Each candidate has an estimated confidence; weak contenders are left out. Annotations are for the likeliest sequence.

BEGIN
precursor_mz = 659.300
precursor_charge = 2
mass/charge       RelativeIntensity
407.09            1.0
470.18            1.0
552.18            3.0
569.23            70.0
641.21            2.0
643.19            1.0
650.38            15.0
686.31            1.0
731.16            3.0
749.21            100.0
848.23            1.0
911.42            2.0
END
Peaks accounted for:
- 407.09: y_4
- 749.21: y_8
- 470.18: b_4
- 569.23: b_5
- 911.42: b_9
- 731.16: y_8-H2O
- 552.18: b_5-NH3
- 650.38: parent-H2O²⁺
Peptide: VQQNVPSGTDTGD (strong)
Modified residues: none
Matched intensity: 97%
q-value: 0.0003
Protein's organism: Homo sapiens
Precursor neutral mass: 1316.585 Da
Cleavage: one end was not made by the enzyme
Order not shown by the fragments: V1-N4, P6-T9, D10-D13

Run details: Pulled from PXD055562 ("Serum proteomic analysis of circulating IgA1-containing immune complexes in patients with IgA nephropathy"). Source species: Homo sapiens. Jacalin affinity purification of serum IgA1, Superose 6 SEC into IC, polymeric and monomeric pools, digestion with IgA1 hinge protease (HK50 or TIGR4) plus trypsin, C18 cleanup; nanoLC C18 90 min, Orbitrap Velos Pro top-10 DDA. Enzyme: trypsin. MS/MS acquired on LTQ Orbitrap Velos. Expect fragment mass errors of up to 0.5 m/z.